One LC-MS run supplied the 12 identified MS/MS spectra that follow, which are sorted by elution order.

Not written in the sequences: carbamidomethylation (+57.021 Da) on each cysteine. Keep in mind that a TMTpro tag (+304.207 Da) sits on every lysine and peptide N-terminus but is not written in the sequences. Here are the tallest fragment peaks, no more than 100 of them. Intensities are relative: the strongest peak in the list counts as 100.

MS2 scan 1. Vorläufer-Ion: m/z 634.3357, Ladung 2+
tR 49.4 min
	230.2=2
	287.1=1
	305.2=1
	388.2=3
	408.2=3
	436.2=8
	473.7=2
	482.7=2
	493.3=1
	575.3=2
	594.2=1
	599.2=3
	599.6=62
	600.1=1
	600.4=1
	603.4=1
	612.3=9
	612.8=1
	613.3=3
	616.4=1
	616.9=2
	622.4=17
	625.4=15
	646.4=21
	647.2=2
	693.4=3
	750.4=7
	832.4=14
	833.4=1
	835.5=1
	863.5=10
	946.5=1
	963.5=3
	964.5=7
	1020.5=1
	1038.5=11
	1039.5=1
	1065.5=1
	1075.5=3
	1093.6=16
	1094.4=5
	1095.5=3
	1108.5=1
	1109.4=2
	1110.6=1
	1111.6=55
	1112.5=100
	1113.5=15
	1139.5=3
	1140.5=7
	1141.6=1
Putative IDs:
1. MGEAGLTER: 99%
Elemental formula: C46[13C]7H91N13[15N]2O18S; Theoretical neutral mass: 1266.6563 Da; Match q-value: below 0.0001; Protein's organism: Streptomyces formicae
Peak labels:
436.2,b1
622.4,b3
625.4,precursor-H2O++
646.4,y6
647.2,y6 iso1
693.4,b4
750.4,b5
832.4,y8
833.4,y8 iso1
863.5,b6
964.5,b7
1075.5,b8-H2O
1093.6,b8
1094.4,b8 iso1

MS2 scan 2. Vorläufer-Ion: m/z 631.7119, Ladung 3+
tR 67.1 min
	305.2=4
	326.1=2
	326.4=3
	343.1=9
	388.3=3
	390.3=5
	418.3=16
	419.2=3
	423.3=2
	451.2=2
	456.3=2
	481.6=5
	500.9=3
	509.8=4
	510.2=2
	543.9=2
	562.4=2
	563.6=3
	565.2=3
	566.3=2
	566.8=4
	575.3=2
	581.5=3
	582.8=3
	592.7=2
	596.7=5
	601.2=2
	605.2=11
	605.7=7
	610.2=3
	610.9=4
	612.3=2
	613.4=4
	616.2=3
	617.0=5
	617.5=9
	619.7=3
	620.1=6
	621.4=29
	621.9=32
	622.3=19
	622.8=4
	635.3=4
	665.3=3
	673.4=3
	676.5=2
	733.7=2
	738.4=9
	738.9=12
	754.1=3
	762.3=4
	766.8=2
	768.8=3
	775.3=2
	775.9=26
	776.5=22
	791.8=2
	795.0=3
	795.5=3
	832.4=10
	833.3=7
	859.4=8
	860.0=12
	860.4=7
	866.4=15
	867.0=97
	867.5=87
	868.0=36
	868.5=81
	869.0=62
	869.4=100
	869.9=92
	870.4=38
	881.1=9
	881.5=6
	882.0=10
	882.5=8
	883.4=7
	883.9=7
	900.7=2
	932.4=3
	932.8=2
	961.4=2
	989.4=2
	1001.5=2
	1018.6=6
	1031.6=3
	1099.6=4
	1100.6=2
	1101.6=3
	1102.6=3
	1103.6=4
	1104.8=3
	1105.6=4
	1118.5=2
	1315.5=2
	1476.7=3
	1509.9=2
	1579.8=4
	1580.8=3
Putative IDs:
1. ITDQLGWKPAR: 90%
Elemental formula: C74[13C]14H143N19[15N]4O22; Theoretical neutral mass: 1892.1129 Da; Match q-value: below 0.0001; Protein's organism: Streptomyces formicae
Peak labels:
343.1,y3
390.3,a1
418.3,b1
419.2,b1 iso1
509.8,y6++
738.9,y10++
762.3,b4
775.9,b8++
860.0,b10++
1018.6,y6
1118.5,b7

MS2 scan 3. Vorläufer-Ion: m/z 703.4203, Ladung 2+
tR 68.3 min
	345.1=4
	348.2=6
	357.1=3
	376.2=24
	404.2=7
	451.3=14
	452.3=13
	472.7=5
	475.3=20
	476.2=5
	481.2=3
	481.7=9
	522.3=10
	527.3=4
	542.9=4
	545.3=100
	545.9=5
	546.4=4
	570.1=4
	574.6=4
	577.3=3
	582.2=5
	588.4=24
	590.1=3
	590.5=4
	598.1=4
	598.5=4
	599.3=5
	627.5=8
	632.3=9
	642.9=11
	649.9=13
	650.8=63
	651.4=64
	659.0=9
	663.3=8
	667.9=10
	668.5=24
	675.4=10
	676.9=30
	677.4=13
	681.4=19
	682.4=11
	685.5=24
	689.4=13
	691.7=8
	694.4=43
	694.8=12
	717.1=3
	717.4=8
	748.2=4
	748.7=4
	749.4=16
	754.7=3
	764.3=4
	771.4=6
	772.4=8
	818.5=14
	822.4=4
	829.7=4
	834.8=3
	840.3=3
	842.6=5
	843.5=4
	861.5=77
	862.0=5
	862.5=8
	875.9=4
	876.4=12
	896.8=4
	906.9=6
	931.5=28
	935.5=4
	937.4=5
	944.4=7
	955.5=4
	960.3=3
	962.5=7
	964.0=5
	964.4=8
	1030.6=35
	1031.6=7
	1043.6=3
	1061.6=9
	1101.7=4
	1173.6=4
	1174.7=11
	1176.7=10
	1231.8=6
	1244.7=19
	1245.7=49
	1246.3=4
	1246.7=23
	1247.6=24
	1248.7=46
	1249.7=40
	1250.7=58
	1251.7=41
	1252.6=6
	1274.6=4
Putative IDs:
1. AVLTGDTVLGR: 99%
Elemental formula: C55[13C]7H109N15[15N]2O19; Theoretical neutral mass: 1404.8261 Da; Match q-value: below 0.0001; Protein's organism: Streptomyces formicae
Peak labels:
348.2,a1
376.2,b1
475.3,b2
476.2,b2 iso1
527.3,y5-H2O
545.3,y5
588.4,b3
689.4,b4
694.4,precursor-H2O++
717.4,y7
818.5,y8
861.5,b6
931.5,y9
944.4,b7-H2O
962.5,b7
1030.6,y10
1031.6,y10 iso1
1043.6,b8-H2O
1061.6,b8
1174.7,b9
1231.8,b10

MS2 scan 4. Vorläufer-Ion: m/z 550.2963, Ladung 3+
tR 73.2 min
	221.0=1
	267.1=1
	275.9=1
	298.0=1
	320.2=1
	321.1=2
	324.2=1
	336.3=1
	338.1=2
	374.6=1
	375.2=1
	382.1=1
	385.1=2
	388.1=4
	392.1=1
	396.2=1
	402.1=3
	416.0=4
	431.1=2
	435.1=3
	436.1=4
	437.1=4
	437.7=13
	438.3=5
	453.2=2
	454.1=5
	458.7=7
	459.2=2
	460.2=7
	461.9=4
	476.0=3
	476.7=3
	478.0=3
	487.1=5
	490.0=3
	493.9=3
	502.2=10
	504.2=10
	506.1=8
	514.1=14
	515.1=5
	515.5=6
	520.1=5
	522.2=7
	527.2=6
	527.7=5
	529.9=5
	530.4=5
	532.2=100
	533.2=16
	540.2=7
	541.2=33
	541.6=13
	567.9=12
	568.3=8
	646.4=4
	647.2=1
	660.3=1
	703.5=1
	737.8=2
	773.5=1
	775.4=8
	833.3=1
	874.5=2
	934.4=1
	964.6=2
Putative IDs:
1. VEEIVEGEGDLR: 90%
Elemental formula: C64[13C]7H118N16[15N]2O26; Theoretical neutral mass: 1647.8640 Da; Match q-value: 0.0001; Protein's organism: Streptomyces formicae
Peak labels:
385.1,y3-H2O
437.7,y8++
460.2,y4
502.2,b6++
646.4,y6
647.2,y6 iso1

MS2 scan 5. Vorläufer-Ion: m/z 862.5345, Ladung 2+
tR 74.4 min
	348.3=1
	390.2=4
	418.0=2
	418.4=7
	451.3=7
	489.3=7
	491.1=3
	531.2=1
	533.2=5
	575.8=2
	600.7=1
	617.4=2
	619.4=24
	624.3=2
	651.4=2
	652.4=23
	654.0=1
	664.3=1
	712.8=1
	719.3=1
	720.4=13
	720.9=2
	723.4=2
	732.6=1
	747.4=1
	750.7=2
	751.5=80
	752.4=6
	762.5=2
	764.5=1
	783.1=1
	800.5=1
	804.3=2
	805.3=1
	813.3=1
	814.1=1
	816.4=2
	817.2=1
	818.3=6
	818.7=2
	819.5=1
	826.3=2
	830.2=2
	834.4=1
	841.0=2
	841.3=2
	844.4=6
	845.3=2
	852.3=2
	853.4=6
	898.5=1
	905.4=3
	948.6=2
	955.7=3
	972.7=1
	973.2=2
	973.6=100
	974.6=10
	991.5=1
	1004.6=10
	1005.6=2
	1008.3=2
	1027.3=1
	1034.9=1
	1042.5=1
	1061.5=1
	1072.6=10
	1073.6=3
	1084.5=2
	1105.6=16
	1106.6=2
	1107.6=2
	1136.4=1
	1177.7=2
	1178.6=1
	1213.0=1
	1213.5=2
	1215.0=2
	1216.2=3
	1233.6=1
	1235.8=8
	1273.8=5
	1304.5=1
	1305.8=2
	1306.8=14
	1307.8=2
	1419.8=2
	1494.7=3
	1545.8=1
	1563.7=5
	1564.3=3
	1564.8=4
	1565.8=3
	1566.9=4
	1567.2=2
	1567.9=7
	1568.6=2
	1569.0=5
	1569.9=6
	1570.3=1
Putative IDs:
1. LAYVPGVTPAK: 99%
Elemental formula: C69[13C]14H136N14[15N]4O20; Theoretical neutral mass: 1723.0529 Da; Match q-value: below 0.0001; Protein's organism: Streptomyces formicae
Peak labels:
390.2,a1
418.4,b1
451.3,y1
489.3,b2
619.4,y3
652.4,b3
720.4,y4
723.4,a4
751.5,b4
752.4,b4 iso1
905.4,b6
955.7,y7-H2O
973.6,y7
974.6,y7 iso1
1004.6,b7
1005.6,b7 iso1
1072.6,y8
1073.6,y8 iso1
1105.6,b8
1106.6,b8 iso1
1235.8,y9
1273.8,b10
1306.8,y10
1307.8,y10 iso1

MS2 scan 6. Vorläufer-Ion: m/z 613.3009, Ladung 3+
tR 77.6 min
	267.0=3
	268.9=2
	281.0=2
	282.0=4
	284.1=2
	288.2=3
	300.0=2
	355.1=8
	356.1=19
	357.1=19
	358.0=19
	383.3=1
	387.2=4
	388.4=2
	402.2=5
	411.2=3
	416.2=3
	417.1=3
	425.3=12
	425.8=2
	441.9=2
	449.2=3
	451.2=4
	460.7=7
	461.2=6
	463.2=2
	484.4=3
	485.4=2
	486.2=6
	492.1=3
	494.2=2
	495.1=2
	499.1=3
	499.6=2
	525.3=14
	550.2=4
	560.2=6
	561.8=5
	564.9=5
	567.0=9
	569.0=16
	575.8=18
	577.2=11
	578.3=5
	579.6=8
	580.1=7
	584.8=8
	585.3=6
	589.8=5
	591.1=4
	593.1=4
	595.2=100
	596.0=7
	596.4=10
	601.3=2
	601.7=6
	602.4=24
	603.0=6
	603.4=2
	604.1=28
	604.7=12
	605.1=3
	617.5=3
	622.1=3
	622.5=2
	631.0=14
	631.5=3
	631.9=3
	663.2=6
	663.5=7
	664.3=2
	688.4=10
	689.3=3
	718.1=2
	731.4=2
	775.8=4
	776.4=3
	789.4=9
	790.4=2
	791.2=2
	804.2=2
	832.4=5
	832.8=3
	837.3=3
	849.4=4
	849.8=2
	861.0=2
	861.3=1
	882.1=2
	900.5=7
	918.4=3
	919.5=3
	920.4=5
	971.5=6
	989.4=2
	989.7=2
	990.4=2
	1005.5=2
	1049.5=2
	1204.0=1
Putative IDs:
1. DNEWAETADDVLR: 90%
Elemental formula: C72[13C]7H121N19[15N]2O29; Theoretical neutral mass: 1836.8815 Da; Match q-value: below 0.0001; Protein's organism: Streptomyces formicae
Peak labels:
288.2,y2
387.2,y3
425.3,b4++
525.3,b6++
567.0,b7-H2O++
575.8,b7++
602.4,b8-H2O++
617.5,y5
663.2,b3
688.4,y6
689.3,y6 iso1
789.4,y7
790.4,y7 iso1
849.4,b4
918.4,y8
920.4,b5
989.4,y9
1049.5,b6

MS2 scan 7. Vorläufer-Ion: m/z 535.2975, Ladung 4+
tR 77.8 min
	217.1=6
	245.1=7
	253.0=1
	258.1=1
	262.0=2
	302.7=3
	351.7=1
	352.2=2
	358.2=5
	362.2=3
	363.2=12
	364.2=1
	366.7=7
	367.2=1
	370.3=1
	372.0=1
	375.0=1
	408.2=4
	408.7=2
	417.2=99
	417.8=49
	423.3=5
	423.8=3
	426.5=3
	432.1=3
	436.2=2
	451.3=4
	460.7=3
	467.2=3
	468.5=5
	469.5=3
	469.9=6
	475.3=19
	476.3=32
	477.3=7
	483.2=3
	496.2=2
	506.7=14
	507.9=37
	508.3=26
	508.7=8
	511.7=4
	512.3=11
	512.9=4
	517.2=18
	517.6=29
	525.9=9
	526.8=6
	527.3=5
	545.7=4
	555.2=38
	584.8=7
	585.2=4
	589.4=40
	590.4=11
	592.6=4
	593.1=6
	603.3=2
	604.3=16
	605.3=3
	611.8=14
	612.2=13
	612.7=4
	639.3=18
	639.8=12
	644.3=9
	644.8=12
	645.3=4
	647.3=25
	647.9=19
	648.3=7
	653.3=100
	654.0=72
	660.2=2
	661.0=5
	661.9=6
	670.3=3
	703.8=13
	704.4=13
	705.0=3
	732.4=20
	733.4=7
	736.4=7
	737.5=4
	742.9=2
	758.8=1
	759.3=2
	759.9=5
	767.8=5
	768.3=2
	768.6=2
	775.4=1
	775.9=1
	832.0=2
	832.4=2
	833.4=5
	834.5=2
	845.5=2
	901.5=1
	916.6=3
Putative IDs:
1. GLEQLAHDHPFLLTSR: 99%
Elemental formula: C90[13C]7H153N25[15N]2O27; Theoretical neutral mass: 2137.1605 Da; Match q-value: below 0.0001
Peak labels:
245.1,y2-NH3
362.2,b1
363.2,y3
364.2,y3 iso1
417.2,y7++
475.3,b2
476.3,y4
477.3,y4 iso1
512.3,y13+++
517.6,b11+++
555.2,b12+++ or y14+++
584.8,b8++
589.4,y5
590.4,y5 iso1
604.3,b3
605.3,b3 iso1
611.8,y10++
644.3,b9-H2O++
647.3,y11++
653.3,b9++
703.8,y12++
732.4,b4
733.4,b4 iso1
736.4,y6
737.5,y6 iso1
833.4,y7
834.5,y7 iso1
916.6,b6

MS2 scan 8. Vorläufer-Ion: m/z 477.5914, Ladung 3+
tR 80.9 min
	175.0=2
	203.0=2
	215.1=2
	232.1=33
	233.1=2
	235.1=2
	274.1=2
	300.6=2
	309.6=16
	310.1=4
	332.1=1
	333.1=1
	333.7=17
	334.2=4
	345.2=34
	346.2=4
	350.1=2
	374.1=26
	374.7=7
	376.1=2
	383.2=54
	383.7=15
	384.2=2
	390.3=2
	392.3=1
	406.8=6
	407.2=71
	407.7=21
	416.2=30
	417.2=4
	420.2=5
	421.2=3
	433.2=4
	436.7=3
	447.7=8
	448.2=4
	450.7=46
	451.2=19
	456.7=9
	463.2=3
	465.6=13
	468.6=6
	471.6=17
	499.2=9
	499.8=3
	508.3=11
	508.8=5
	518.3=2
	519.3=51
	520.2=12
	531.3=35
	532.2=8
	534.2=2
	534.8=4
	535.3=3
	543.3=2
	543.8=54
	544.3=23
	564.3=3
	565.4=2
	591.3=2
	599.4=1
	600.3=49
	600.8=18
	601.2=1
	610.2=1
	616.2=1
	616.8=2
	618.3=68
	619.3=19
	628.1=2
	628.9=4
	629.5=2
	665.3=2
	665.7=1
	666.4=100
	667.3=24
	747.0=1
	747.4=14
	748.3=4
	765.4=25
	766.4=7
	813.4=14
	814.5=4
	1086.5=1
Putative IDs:
1. DVFFSDALGR: 99%
Elemental formula: C59[13C]7H100N14[15N]2O19; Theoretical neutral mass: 1429.7526 Da; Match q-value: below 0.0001; Protein's organism: Streptomyces formicae
Peak labels:
175.0,y1
232.1,y2
309.6,y6++
333.7,b3++
345.2,y3
374.1,y7-H2O++
383.2,y7++
407.2,b4++
416.2,y4
417.2,y4 iso1
420.2,b1
447.7,y8-H2O++
450.7,b5++
456.7,y8++
471.6,precursor-H2O+++
499.2,b6-H2O++
508.3,b6++
519.3,b2
520.2,b2 iso1
531.3,y5
532.2,y5 iso1
534.8,b7-H2O++
543.8,b7++
600.3,b8++
618.3,y6
619.3,y6 iso1
628.9,b9++
666.4,b3
667.3,b3 iso1
747.4,y7-H2O
765.4,y7
766.4,y7 iso1
813.4,b4
814.5,b4 iso1
1086.5,b7

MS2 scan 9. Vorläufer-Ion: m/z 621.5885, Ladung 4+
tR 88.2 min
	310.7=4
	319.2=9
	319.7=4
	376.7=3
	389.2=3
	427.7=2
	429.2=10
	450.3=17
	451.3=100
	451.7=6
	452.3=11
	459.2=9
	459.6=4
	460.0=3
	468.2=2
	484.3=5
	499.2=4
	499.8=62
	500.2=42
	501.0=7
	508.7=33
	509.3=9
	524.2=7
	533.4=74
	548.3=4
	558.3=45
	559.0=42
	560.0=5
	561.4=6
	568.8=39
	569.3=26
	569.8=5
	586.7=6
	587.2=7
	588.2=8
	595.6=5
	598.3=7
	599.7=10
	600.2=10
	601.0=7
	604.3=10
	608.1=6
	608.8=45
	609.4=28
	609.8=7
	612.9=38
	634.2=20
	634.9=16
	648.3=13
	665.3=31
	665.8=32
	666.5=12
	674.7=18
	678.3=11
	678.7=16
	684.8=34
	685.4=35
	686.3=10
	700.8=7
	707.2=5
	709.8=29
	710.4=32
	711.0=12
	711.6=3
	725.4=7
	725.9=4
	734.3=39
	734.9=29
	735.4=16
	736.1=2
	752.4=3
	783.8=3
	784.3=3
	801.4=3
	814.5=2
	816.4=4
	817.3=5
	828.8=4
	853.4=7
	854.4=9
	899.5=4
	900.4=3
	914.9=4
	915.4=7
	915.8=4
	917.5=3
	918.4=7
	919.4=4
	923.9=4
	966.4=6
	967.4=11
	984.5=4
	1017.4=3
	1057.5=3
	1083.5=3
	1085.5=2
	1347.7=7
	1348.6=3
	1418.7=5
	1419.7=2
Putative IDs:
1. EITPATVVTMAPTDDWK: 99%
Elemental formula: C99[13C]14H181N21[15N]4O34S; Theoretical neutral mass: 2482.3275 Da; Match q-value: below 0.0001; Protein's organism: Streptomyces formicae
Peak labels:
319.2,y2++
451.3,y1
459.2,b6++
533.4,y6++
558.3,b8++
568.8,y7++
600.2,b9-H2O++
608.8,b9++
634.2,y8++
648.3,b3
665.3,b10-H2O++
674.7,b10++
684.8,y9++
710.4,b11++
734.3,y10++
752.4,y3
816.4,b5
899.5,b6-H2O
900.4,b6-H2O iso1
917.5,b6
1347.7,b10
1348.6,b10 iso1
1418.7,b11
1419.7,b11 iso1

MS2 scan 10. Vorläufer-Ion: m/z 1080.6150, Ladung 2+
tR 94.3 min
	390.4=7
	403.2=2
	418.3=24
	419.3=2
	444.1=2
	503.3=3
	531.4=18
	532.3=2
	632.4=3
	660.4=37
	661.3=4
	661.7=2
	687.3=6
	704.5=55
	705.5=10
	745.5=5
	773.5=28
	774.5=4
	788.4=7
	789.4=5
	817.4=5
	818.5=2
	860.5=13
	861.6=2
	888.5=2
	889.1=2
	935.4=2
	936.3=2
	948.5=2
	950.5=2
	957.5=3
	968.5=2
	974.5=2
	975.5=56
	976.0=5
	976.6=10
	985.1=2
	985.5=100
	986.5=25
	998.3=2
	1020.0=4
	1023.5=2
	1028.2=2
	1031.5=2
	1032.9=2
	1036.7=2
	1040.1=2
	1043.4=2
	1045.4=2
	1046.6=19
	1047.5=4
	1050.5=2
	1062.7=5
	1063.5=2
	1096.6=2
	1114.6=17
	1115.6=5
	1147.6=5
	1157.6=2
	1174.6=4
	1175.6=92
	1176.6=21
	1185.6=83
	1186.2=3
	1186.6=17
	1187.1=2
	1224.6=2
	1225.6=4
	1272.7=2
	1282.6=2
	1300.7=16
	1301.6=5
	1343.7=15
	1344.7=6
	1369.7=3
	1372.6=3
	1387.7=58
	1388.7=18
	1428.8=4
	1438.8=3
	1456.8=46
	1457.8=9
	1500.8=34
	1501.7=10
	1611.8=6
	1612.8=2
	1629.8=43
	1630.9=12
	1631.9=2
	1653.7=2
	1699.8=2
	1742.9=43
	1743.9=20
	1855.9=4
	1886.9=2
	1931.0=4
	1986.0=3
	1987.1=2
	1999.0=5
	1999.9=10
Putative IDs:
1. LIEISDAEPALPYGIVR: 99%
Elemental formula: C93[13C]7H163N21[15N]2O29; Theoretical neutral mass: 2159.2163 Da; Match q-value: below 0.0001; Protein's organism: Streptomyces formicae
Peak labels:
390.4,a1
418.3,b1
419.3,b1 iso1
444.1,y4
503.3,a2
531.4,b2
532.3,b2 iso1
632.4,a3
660.4,b3
661.3,b3 iso1
687.3,y6-NH3
704.5,y6
705.5,y6 iso1
745.5,a4
773.5,b4
774.5,b4 iso1
817.4,y7
818.5,y7 iso1
860.5,b5
861.6,b5 iso1
888.5,y8
957.5,b6-H2O
975.5,b6
985.5,y9
986.5,y9 iso1
1046.6,b7
1047.5,b7 iso1
1096.6,y10-H2O
1114.6,y10
1115.6,y10 iso1
1147.6,a8
1157.6,b8-H2O
1175.6,b8
1176.6,b8 iso1
1185.6,y11
1272.7,b9
1300.7,y12
1301.6,y12 iso1
1343.7,b10
1344.7,b10 iso1
1369.7,y13-H2O
1387.7,y13
1388.7,y13 iso1
1428.8,a11
1438.8,b11-H2O
1456.8,b11
1457.8,b11 iso1
1500.8,y14
1501.7,y14 iso1
1611.8,y15-H2O
1629.8,y15
1630.9,y15 iso1
1742.9,y16
1743.9,y16 iso1
1986.0,b16
1987.1,b16 iso1

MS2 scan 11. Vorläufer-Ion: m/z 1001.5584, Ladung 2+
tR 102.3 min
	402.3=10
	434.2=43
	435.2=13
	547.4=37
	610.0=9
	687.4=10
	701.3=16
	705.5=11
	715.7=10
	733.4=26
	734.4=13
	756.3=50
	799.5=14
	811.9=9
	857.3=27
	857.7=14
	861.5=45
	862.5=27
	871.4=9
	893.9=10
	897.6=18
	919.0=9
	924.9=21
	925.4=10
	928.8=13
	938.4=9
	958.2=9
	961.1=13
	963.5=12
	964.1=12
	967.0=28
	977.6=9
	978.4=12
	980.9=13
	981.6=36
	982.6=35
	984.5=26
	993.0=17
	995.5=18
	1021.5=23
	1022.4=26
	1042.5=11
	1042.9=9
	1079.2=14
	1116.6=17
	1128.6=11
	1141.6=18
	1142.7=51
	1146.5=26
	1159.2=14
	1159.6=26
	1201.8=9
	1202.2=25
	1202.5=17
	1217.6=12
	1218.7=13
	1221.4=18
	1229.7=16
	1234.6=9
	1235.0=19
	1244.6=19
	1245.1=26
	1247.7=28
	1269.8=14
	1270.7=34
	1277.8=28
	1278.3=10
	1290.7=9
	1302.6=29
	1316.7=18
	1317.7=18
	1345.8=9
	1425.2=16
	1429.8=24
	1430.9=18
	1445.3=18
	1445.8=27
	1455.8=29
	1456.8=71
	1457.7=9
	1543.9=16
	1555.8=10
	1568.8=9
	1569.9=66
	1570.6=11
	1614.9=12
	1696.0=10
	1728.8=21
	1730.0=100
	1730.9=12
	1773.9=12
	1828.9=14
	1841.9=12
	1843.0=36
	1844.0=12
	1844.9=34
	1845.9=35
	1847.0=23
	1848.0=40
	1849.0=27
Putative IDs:
1. EIWQCPVVLLADVR: 90%
Elemental formula: C85[13C]7H149N21[15N]2O24S; Theoretical neutral mass: 2001.1042 Da; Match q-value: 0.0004; Protein's organism: Streptomyces formicae
Peak labels:
434.2,b1
435.2,b1 iso1
547.4,b2
705.5,a3
733.4,b3
734.4,b3 iso1
861.5,b4
862.5,b4 iso1
981.6,y9
1021.5,b5
1141.6,y10
1217.6,b7
1269.8,y11
1316.7,b8
1317.7,b8 iso1
1429.8,b9
1430.9,b9 iso1
1455.8,y12
1568.8,y13

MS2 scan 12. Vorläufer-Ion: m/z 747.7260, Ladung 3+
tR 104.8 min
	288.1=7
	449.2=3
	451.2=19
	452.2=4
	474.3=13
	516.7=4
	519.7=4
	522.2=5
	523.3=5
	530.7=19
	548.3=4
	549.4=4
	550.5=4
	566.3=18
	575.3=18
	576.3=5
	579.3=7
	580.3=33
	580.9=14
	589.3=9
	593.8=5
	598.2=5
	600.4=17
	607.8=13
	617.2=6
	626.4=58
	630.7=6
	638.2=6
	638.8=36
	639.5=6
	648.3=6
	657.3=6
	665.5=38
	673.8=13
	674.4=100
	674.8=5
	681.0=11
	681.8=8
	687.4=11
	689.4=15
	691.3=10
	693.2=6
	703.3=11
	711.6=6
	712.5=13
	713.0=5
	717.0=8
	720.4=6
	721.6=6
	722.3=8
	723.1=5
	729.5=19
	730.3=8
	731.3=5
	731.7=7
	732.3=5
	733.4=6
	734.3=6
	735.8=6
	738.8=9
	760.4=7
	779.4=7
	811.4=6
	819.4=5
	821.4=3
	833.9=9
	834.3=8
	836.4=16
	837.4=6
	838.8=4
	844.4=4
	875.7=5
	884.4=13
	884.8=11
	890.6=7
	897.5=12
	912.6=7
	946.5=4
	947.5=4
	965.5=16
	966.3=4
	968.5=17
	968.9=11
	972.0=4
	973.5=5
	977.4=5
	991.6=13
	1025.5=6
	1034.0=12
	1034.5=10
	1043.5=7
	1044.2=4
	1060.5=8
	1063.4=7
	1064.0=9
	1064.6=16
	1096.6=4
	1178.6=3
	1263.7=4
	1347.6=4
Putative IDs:
1. TAAGDVATWVEGGFTWIR: 90%
Elemental formula: C97[13C]7H154N24[15N]2O29; Theoretical neutral mass: 2240.1551 Da; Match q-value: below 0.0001; Protein's organism: Streptomyces formicae
Peak labels:
474.3,y3
548.3,b3
575.3,y4
576.3,y4 iso1
580.3,b9-H2O++
589.3,b9++
638.8,b10++
720.4,b5
722.3,y5
760.4,b13++
779.4,y6
833.9,b14++
836.4,y7
837.4,y7 iso1
884.4,b15++
890.6,b7
947.5,y8-H2O
965.5,y8
968.5,b16-H2O++
991.6,b8
1034.0,b17++
1064.6,y9

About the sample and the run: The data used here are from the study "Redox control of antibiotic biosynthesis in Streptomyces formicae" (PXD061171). In terms of species, the sample is from Streptomyces formicae. Experimental condition: material: whole-cell biomass; medium: SFM agar; time: 5 days growth. Proteolysis was carried out with trypsin. Fragmentation: CID; instrument: Orbitrap Eclipse. The fragment scans are low resolution (about ±0.5 m/z).